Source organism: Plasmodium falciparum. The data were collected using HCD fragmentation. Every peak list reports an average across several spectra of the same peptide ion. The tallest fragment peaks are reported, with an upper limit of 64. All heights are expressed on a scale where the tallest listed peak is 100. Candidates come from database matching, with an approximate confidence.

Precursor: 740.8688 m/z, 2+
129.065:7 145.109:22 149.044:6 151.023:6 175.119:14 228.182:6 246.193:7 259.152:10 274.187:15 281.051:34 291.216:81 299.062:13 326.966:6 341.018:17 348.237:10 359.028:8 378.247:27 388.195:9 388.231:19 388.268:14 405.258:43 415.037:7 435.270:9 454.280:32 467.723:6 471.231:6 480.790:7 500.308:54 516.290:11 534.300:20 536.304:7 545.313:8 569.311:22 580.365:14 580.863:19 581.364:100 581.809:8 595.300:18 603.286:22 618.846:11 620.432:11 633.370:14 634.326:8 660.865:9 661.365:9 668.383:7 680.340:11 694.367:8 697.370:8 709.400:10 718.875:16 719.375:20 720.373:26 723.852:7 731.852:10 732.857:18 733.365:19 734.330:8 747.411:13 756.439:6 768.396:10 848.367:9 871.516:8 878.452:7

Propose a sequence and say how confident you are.
[iTRAQ4plex]-NETNMNVENK[iTRAQ4plex] (confidence 0.99)

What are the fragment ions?
| m/z | ion |
|---|---|
| 145.109 | whole tag |
| 259.152 | b1 |
| 274.187 | y1-NH3 |
| 291.216 | y1 |
| 388.195 | b2 |
| 388.231 | y2-NH3 |
| 405.258 | y2 |
| 471.231 | b3-H2O |
| 516.290 | y3-H2O |
| 534.300 | y3 |
| 603.286 | b4 |
| 633.370 | y4 |
| 734.330 | b5 |
| 747.411 | y5 |
| 848.367 | b6 |
| 878.452 | y6 |

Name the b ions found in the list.
b1, b2, b4, b5 and b6.

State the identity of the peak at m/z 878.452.
The ion y6 accounts for m/z 878.452: the last 6 residues (MNVENK), charge 1+.

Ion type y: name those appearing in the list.
y1, y2, y3, y4, y5 and y6.